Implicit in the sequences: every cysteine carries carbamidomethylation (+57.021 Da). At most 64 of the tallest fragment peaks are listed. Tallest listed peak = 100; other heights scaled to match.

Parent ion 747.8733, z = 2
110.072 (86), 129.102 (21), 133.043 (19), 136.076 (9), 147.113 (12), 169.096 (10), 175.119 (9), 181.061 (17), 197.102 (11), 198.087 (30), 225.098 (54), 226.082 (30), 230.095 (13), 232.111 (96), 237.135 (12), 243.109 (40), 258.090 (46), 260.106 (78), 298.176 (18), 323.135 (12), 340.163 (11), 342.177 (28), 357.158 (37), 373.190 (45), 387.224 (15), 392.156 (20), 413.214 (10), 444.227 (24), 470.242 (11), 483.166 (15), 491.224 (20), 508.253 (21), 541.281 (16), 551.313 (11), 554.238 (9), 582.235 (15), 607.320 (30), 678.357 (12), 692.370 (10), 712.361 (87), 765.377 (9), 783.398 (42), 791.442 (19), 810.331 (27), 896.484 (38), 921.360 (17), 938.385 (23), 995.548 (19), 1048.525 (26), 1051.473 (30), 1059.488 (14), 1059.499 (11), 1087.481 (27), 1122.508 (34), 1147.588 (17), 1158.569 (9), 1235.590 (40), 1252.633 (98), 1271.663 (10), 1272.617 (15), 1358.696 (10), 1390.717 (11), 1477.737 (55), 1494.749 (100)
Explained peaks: 342.177 = y3 +HVS, 413.214 = y4 +A, 712.361 = y7 +PTT, 783.398 = y8 +A, 896.484 = y9 +L, 995.548 = y10 +V, 1252.633 = y12 +PC, 243.109 = b2 +QN, 340.163 = b3 +P, 225.098 = b2-H2O, 226.082 = b2-NH3, 323.135 = b3-NH3, 483.166 = b4-NH3, 582.235 = b5-NH3, 765.377 = b7-H2O, 1272.617 = b12-H2O, 357.158 = int(PCV), 373.190 = int(CVL), 444.227 = int(CVLA), 470.242 = int(PCVL), 508.253 = int(PTTAH), 541.281 = int(PCVLA), 607.320 = int(PTTAHV), 110.072 = immonium H, 133.043 = immonium C(cam)
Assignment: QNPCVLAPTTAHVS, 0.99
PTMs: only the fixed ones; Molecular formula: C63H103N19O21S; Calculated monoisotopic mass: 1493.7297 Da; Mass error: +1.6 ppm; Intensity explained: 46%; Bonds covered: 8 of 13; Specificity: one end was not made by the enzyme; Order not shown by the fragments: Q1-N2, P8-T10, H12-S14

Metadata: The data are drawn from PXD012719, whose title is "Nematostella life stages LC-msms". Taxonomy: Nematostella vectensis. Proteolytic enzyme: trypsin. Mass spectrometer: Q Exactive. The peak lists were processed by MaxQuant, which moves fragments of known charge to their 1+ m/z.